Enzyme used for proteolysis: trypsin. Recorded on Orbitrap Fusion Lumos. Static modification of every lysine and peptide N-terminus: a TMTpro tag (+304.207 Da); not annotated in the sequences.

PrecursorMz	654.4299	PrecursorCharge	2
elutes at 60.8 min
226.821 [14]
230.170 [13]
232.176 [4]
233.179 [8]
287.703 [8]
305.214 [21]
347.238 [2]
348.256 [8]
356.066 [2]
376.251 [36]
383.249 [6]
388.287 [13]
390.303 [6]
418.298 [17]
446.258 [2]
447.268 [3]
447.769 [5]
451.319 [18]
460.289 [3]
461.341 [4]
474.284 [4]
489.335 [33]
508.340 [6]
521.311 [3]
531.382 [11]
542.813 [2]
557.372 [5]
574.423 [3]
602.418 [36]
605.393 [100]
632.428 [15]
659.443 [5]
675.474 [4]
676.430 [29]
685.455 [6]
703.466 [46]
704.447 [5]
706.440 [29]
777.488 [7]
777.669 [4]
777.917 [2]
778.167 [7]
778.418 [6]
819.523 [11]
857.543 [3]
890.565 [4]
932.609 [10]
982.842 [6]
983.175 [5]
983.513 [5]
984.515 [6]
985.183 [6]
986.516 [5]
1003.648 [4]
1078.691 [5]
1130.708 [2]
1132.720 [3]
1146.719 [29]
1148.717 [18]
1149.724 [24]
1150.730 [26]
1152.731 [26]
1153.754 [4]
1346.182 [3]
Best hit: ALLTPGK, 65%; else AILTPGK, 35%
The I/L forms fit the peaks equally well.
Neutral mass: 1306.845 Da
Peaks accounted for for the first candidate:
* 605.39 = y3
* 703.47 = b4
* 376.25 = b1
* 602.42 = b3
* 489.34 = b2
* 706.44 = y4
* 305.21 = intact tag
* 451.32 = y1
* 819.52 = y5
* 932.61 = y6
* 348.26 = a1
* 508.34 = y2
* 685.46 = b4-H2O
* 675.47 = a4
* 461.34 = a2
* 857.54 = b6
* 574.42 = a3